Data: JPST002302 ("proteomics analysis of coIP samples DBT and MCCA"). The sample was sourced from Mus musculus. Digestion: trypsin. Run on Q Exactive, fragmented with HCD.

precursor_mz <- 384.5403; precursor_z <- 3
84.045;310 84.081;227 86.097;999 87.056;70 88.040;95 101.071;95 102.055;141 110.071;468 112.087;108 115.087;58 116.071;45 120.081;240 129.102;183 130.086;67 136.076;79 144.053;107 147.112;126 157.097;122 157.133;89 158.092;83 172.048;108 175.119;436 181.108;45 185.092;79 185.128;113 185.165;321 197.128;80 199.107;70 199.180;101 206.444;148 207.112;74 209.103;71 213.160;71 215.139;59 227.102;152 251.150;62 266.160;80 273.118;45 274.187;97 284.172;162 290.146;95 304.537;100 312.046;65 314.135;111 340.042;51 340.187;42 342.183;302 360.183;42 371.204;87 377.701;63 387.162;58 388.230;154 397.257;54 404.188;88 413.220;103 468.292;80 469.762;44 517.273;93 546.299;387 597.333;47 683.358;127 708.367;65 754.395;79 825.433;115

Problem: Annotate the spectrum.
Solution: 147.11 = y1, 284.17 = y2, 397.26 = y3, 468.29 = y4, 597.33 = y5, 185.09 = b2, 314.14 = b3, 129.10 = y1-18, 130.09 = y1-17, 266.16 = y2-18, 708.37 = y6-17, 157.10 = a2, 340.19 = int(PEI), 84.05 = Imm-E-18, 84.08 = Imm-K-17, 86.10 = Imm-L/I, 101.07 = Imm-Q, 102.06 = Imm-E, 110.07 = Imm-H

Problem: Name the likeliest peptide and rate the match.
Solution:
1. SPEIQEALHK [99%]
Looks chimeric with: VLIAAHGNSLR [z=3] - 175.12 = y1, 213.16 = b2, 546.30 = y5, 683.36 = y6, 754.40 = y7, 825.43 = y8